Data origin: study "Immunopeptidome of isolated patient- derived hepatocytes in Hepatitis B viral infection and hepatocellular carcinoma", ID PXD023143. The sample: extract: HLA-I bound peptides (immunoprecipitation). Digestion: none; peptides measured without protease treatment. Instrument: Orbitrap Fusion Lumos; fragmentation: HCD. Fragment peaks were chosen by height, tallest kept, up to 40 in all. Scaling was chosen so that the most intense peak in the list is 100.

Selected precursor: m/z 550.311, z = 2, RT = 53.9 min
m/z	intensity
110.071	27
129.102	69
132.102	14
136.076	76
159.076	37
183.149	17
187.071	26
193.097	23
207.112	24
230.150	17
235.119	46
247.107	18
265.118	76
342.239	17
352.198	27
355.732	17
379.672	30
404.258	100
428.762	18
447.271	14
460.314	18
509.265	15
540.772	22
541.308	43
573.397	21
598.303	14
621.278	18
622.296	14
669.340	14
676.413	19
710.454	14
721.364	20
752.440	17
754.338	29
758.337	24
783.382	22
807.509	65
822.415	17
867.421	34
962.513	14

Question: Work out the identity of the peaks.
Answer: 132.10 [y1 +L], 460.31 [y4 +VTK], 573.40 [y5 +I], 710.45 [y6 +H], 355.73 [y6 2+], 807.51 [y7 +P], 404.26 [y7 2+], 622.30 [b5-H2O], 721.36 [b6-H2O], 822.42 [b7-H2O], 265.12 [a2], 541.31 [p-H2O 2+], 230.15 [int(TK)], 235.12 [int(PH)], 447.27 [int(PHIV)], 676.41 [int(PHIVTK)], 110.07 [immonium H], 136.08 [immonium Y]

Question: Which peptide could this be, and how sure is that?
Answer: EYPHIVTKL
How sure: high, 99%
Close rivals: none

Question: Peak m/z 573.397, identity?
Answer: The signal at m/z 573.397 corresponds to y5, namely the last 5 residues (IVTKL), charge 1+.

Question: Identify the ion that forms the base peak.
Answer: Peak m/z 404.258 -> y7 2+: the last 7 residues (PHIVTKL), charge 2+.